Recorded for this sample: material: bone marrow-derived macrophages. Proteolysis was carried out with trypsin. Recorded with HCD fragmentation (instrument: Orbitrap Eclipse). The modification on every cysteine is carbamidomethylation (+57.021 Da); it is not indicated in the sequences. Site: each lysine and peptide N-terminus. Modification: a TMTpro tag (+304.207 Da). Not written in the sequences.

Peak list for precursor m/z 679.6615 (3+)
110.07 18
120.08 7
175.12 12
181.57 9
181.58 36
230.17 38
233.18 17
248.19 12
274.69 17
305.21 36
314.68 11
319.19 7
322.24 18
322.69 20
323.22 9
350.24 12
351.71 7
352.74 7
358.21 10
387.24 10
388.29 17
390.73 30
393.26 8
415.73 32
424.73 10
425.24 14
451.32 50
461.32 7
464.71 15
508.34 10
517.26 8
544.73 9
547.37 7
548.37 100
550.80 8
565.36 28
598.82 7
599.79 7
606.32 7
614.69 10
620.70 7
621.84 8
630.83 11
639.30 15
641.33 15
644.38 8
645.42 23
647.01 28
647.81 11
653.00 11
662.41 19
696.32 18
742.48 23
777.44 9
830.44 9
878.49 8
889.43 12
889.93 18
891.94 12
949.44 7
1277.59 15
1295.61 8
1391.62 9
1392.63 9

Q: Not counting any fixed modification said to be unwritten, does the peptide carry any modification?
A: Yes, report phosphorylation on S3.

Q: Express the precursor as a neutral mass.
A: Applying (m/z − 1.00728) × 3 yields 2035.963 Da.

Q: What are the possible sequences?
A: RNS(ph)ADCATDNPK
Match probability: 0.99

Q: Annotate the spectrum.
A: 274.69 -> y2^2, 305.21 -> tag ion, 322.69 -> b3-H3PO4^2, 358.21 -> b4-H3PO4^2, 415.73 -> b5-H3PO4^2, 451.32 -> y1, 461.32 -> b1, 464.71 -> b5^2, 544.73 -> b6^2, 547.37 -> a2, 548.37 -> y2, 639.30 -> b9-H3PO4^2, 644.38 -> b3-H3PO4, 647.01 -> parent-H3PO4^3, 662.41 -> y3, 696.32 -> b10-H3PO4^2, 777.44 -> y4, 830.44 -> b5-H3PO4, 878.49 -> y5, 1277.59 -> b9-H3PO4, 1295.61 -> y9, 1391.62 -> b10-H3PO4, 1392.63 -> b10-H3PO4+i